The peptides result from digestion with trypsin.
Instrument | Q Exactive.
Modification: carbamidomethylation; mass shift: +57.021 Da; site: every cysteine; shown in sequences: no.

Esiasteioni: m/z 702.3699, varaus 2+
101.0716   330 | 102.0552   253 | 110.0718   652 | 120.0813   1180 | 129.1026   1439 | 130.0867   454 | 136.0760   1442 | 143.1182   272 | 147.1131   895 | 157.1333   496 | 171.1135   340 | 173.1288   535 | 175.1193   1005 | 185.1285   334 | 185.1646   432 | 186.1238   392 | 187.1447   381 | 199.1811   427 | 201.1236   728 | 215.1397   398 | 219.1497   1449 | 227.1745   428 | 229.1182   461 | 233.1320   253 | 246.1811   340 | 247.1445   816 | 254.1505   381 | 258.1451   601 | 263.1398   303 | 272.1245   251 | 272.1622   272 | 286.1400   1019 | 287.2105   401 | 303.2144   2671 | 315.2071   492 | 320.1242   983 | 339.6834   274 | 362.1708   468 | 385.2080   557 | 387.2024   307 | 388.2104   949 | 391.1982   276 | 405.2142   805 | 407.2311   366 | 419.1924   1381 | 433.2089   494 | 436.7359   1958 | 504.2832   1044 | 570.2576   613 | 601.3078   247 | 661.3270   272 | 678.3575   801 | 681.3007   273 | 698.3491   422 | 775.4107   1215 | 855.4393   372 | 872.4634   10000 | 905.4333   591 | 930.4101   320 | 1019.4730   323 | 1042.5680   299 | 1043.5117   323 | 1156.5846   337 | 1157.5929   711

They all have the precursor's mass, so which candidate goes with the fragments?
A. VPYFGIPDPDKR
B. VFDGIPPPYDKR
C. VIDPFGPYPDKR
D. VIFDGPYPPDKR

Best fit: B

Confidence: 0.99
Fragment matches: 120.0813 imm F | 136.0760 imm Y | 143.1182 int. GI-CO | 171.1135 int. GI | 175.1193 y1 | 219.1497 a2 | 247.1445 b2 | 286.1400 int. DGI | 303.2144 y2 | 320.1242 int. FDG | 362.1708 b3 | 388.2104 y6++ | 391.1982 a4 | 419.1924 b4 | 433.2089 int. FDGI | 436.7359 y7++ | 570.2576 int. PPPYD | 661.3270 y5-NH3 | 678.3575 y5 | 698.3491 int. PPPYDK | 775.4107 y6 | 855.4393 y7-NH3 | 872.4634 y7 | 1042.5680 y9 | 1157.5929 y10